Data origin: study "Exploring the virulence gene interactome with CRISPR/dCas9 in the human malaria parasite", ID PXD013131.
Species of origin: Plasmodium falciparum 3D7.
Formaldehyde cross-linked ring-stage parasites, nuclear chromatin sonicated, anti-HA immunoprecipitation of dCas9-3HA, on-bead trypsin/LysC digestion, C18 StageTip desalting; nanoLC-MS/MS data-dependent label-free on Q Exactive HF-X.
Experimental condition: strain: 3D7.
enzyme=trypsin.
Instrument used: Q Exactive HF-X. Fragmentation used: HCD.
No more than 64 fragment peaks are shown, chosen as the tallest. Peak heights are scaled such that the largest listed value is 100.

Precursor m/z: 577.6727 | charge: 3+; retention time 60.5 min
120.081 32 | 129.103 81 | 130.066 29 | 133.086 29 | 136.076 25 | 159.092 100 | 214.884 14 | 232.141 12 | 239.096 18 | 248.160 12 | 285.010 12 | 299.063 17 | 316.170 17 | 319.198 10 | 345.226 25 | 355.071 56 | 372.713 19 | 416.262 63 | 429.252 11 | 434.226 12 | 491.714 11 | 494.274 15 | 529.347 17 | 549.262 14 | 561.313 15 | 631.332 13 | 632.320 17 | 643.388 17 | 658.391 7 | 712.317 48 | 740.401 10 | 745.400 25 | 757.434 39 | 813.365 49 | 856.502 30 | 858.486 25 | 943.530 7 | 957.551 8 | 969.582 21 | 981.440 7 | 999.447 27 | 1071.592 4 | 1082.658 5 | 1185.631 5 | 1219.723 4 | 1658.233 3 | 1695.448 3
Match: QGVVQHLLVNNLAIGR, 99%
Chemical formula: C76H131N25O21 | Theoretical neutral mass: 1729.9951 Da | Bond coverage: 10 of 15 | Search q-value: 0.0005 | Protein match: 2-Cys peroxiredoxin (tpx1, Q9N699) | Location: 133-148 | Organism: Plasmodium falciparum | Precursor neutral mass: 1729.996 Da | Residues whose order the peaks leave open: Q1-Q5, G15-R16
Fragment annotation:
232.141  y2
345.226  y3
416.262  y4
529.347  y5
643.388  y6
757.434  y7
856.502  y8
969.582  y9
1082.658  y10
1219.723  y11
740.401  y7-NH3
494.274  b5-H2O
631.332  b6-H2O
632.320  b6-NH3
316.170  b6-H2O(2+)
745.400  b7-NH3
372.713  b7-H2O(2+)
858.486  b8-NH3
429.252  b8-H2O(2+)
957.551  b9-NH3
1071.592  b10-NH3
1185.631  b11-NH3